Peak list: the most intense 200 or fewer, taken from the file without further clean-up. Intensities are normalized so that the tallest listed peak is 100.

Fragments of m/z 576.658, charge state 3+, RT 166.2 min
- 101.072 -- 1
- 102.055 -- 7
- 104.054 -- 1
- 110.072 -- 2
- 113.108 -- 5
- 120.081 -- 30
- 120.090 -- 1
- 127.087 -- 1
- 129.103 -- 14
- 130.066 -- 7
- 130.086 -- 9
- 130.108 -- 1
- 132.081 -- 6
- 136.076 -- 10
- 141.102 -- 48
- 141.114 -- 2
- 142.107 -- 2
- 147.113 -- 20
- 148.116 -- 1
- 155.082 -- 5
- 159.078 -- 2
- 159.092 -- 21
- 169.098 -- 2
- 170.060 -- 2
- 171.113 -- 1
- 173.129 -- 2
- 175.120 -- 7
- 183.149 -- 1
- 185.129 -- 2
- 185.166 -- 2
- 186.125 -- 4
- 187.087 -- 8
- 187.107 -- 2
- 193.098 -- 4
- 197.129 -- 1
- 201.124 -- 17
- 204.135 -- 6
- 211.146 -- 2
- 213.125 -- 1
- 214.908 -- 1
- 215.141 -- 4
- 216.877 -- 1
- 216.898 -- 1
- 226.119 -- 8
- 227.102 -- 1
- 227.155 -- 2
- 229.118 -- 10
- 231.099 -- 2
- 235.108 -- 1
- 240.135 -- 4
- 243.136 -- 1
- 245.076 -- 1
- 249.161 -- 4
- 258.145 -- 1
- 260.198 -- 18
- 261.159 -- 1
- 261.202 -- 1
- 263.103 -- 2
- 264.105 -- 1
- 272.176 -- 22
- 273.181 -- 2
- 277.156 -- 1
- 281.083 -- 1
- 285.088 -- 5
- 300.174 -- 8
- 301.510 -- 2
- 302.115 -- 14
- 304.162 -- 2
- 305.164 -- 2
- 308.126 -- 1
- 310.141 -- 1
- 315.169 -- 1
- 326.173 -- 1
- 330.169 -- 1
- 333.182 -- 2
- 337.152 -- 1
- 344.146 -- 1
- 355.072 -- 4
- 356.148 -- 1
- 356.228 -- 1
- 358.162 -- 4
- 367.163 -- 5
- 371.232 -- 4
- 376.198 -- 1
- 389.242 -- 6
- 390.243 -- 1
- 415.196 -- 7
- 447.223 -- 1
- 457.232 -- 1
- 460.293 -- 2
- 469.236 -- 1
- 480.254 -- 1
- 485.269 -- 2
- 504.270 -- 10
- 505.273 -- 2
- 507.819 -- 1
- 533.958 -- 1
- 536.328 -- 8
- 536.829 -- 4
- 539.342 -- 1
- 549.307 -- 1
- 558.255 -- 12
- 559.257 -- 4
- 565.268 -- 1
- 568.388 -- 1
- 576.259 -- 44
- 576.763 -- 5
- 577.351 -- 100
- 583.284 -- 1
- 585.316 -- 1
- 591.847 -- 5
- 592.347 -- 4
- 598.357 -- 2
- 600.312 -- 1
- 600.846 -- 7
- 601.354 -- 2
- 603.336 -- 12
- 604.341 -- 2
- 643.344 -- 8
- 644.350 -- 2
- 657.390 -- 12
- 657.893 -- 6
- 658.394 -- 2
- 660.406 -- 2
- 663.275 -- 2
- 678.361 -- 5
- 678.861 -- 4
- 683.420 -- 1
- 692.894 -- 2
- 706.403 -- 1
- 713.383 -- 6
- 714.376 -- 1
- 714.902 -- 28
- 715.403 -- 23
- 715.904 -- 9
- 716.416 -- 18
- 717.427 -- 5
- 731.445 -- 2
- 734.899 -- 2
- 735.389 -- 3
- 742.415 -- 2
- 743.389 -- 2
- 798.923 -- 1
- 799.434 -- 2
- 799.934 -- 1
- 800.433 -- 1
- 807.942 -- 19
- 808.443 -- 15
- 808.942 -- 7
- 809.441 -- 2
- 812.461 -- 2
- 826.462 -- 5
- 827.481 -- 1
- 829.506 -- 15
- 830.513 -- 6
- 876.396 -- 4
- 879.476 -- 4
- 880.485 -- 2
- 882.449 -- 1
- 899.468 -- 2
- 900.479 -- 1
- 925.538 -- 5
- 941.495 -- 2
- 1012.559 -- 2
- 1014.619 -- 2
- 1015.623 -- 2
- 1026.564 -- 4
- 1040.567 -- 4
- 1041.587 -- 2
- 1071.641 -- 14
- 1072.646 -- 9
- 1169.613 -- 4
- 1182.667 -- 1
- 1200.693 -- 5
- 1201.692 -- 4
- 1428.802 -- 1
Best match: IWDLEGK[Carbamidomethyl]IIVDELK
Reliability: probable
Modified residues: carbamidomethylation on K7; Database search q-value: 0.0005; Residues whose order the peaks leave open: none
Fragment annotation:
Imm-E: 102.055
y1-H2O: 129.103
y1-NH3: 130.086
y1: 147.113
y1+i: 148.116
Imm-W: 159.092
DL-CO internal: 201.124
LE-CO internal: 215.141
DL internal: 229.118
LE internal: 243.136
DE internal: 245.076
y2: 260.198
y2+i: 261.202
a2: 272.176
a2+i: 273.181
b2: 300.174
WD internal: 302.115
VDE internal: 344.146
GK[Carbamidomethyl]I internal: 356.228
DLE internal: 358.162
y3-H2O: 371.232
y3: 389.242
y3+i: 390.243
b3: 415.196
IVDE internal: 457.232
y4: 504.270
y4+i: 505.273
y8^2: 507.819
y9^2: 536.328
y9^2+i: 536.829
y5-H2O: 585.316
y10-H2O^2: 591.847
y10-H2O^2+i: 592.347
y10^2: 600.846
y5: 603.336
y5+i: 604.341
y11^2: 657.390
y11^2+i: 657.893
y11^2+2i: 658.394
y12-NH3^2: 706.403
y12^2: 714.902
y12^2+i: 715.403
y12^2+2i: 715.904
y6: 716.416
b12^2: 734.899
y13-H2O^2: 798.923
y13-NH3^2: 799.434
y13-NH3^2+i: 799.934
y13-NH3^2+2i: 800.433
y13^2: 807.942
y13^2+i: 808.443
y13^2+2i: 808.942
y13^2+3i: 809.441
y7: 829.506
y7+i: 830.513
b7-NH3: 882.449
b7: 899.468
b7+i: 900.479
b8: 1012.559
y8: 1014.619
y8+i: 1015.623
y9: 1071.641
y9+i: 1072.646
y10-H2O: 1182.667
y10: 1200.693
y10+i: 1201.692
y12: 1428.802

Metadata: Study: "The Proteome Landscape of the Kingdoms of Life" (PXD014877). Experimental condition: organism: Gallus gallus; fraction: high-pH fraction 7. The enzyme used for digestion was trypsin. Fragmentation: HCD; instrument: Q Exactive.